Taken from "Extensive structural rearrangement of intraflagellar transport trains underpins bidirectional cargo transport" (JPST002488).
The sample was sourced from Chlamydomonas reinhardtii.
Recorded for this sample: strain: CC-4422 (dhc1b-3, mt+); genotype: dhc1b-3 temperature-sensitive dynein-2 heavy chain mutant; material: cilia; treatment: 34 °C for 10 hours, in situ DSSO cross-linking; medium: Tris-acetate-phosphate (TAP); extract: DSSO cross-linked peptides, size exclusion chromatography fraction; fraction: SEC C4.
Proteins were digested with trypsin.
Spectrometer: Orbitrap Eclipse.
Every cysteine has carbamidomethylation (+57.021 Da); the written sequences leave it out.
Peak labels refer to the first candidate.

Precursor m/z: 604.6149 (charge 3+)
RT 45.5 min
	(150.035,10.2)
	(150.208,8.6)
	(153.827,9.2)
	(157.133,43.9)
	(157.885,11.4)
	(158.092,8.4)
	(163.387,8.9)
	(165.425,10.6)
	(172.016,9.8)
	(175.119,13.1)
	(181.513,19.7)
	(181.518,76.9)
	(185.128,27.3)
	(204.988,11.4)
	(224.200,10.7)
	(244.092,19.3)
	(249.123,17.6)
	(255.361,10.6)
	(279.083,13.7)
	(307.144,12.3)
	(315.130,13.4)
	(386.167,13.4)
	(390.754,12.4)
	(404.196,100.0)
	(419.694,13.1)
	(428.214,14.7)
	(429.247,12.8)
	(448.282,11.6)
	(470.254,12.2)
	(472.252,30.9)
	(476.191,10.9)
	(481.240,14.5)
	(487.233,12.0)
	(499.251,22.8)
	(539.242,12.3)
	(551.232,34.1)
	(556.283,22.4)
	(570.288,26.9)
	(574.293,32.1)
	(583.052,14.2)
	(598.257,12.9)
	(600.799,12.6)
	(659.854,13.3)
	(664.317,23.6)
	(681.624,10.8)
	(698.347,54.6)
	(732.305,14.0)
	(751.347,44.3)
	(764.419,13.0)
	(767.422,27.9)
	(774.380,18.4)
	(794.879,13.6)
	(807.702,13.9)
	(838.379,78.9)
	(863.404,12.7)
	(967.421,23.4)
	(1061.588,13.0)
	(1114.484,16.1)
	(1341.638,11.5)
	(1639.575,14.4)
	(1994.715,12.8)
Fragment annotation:
* 307.144 = y(2) +CK
* 404.196 = y(3) +P
* 551.232 = y(4) +M(ox)
* 664.317 = y(5) +I
* 751.347 = y(6) +S
* 838.379 = y(7) +S
* 419.694 = y(7) 2+
* 967.421 = y(8) +E
* 1114.484 = y(9) +F
* 185.128 = b(2) +AL
* 428.214 = b(4) +DQ
* 499.251 = b(5) +A
* 570.288 = b(6) +A
* 698.347 = b(7) +Q
* 487.233 = y(4)-CH4SO
* 774.380 = y(7)-CH4SO
* 481.240 = b(5)-H2O
* 157.133 = a(2)
* 244.092 = int. DQ
* 315.130 = int. DQA
* 386.167 = int. DQAA
Peptide candidates:
1. ALDQAAQFESSIM(ox)PCK: 0.99
Precursor mass error: -0.1 ppm; Share of listed intensity explained: 50%; Bonds covered: 12 of 15; Precursor neutral mass: 1810.823 Da; Order not shown by the fragments: A1-L2, D3-Q4, C15-K16